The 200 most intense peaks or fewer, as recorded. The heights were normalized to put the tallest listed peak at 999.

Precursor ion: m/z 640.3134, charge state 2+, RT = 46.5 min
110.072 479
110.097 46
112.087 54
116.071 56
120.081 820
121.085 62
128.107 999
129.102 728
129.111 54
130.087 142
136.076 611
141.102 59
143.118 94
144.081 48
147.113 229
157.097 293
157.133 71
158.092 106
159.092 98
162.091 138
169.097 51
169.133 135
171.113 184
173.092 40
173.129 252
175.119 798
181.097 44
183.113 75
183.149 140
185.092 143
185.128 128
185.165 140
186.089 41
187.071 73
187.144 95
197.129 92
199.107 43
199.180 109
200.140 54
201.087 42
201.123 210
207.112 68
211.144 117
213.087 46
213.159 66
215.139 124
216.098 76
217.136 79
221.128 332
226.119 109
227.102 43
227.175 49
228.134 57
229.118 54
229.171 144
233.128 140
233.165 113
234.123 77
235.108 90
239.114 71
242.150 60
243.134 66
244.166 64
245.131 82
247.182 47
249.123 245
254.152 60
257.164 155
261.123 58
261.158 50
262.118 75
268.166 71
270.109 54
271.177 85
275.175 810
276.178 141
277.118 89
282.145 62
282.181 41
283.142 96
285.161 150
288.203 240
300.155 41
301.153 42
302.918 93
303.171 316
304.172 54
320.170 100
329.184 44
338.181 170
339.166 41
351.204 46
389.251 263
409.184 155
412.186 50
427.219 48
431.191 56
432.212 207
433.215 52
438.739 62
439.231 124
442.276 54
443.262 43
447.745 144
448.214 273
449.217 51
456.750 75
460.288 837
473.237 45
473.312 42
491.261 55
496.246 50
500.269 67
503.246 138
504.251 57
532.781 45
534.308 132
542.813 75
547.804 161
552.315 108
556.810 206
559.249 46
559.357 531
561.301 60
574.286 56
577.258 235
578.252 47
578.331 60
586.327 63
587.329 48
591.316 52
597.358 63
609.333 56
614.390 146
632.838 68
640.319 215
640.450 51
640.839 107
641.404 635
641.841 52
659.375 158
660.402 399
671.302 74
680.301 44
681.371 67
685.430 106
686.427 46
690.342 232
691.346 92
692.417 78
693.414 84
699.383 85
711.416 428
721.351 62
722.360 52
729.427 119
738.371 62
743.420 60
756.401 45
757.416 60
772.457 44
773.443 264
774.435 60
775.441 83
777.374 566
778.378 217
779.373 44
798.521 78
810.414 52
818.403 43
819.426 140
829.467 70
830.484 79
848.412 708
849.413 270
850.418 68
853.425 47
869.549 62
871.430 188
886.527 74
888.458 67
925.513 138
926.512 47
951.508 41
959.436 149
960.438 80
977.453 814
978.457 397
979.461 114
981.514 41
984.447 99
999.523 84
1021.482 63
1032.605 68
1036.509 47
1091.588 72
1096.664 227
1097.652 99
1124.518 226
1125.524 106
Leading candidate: (ac)-LFEASIETGDR
Est. probability: 85%
Not ruled out: other [15%]
Modified residues: acetylation on the N-terminus
Chemical formula: C55H86N14O21
Monoisotopic mass: 1278.6092 Da
Matched intensity: 33%
Bond coverage: 8 of 10
Protein: Cytosol aminopeptidase (LAP3, P28838)
Explained peaks: a1 (128.107) | imm. F (120.081) | y9 (977.453) | a2 (275.175) | y1 (175.119) | y8 (848.412) | y7 (777.374) | y9 isotope (978.457) | b2 (303.171) | y4 (448.214) | y8 isotope (849.413) | y5 (577.258) | y6 (690.342) | y10 (1124.518) | y7 isotope (778.378) | b3 (432.212) | b2-H2O (285.161) | y9-H2O (959.436) | a2 isotope (276.178) | b4 (503.246) | y9 2nd isotope (979.461) | y1-NH3 (158.092) | y10 isotope (1125.524) | y6 isotope (691.346) | y9-H2O isotope (960.438) | y8 2nd isotope (850.418) | imm. F isotope (121.085) | b4 isotope (504.251) | y4-NH3 (431.191) | imm. R-NH3 (112.087) | b2 isotope (304.172) | a1 isotope (129.111) | b3 isotope (433.215) | y4 isotope (449.217) | y5-H2O (559.249)

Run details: Source species: Homo sapiens. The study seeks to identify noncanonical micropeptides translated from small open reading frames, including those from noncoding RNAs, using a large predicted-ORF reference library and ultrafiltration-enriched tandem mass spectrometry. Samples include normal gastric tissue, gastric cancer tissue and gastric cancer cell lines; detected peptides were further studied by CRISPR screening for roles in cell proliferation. The sample: extract: 3-10 kDa ultrafiltration fraction. Peptides were produced with trypsin as the protease. Mass spectrometer: Orbitrap Fusion Lumos. Fragmentation method: HCD.